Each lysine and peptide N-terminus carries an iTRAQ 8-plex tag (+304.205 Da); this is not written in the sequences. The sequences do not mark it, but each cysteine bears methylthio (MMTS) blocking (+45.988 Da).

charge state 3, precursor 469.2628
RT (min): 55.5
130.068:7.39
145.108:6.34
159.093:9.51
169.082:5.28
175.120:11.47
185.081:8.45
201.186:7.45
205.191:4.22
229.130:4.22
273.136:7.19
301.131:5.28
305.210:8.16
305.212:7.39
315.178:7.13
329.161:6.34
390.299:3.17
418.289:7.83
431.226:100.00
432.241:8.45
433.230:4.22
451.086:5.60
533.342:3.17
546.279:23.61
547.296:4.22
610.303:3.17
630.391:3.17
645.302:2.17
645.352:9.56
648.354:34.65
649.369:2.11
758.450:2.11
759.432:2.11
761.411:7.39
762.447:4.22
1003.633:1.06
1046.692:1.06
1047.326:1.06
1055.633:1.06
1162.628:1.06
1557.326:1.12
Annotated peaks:
  159.093 immonium W
  175.120 y1
  229.130 y2-NH3
  305.212 whole tag
  390.299 a1
  418.289 b1
  432.241 y3
  546.279 y4
  645.352 y5
  648.354 b3
  758.450 y6
Putative peptide: LDDLVNWAR
How sure: secure
Modifications: only the fixed ones; Monoisotopic mass: 1404.7668 Da; Mass error: -0.2 ppm; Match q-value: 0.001; From protein: NADH dehydrogenase [ubiquinone] iron-sulfur protein 7, mitochondrial (NDUFS7, O75251); Protein positions: 67-75; Taxon: Homo sapiens; Order not fixed by the main ion series: W7-A8

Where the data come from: Species of origin: Homo sapiens. Recorded for this sample: strain: Calu-3; material: cells. Proteolysis: trypsin. The instrument was TripleTOF 5600.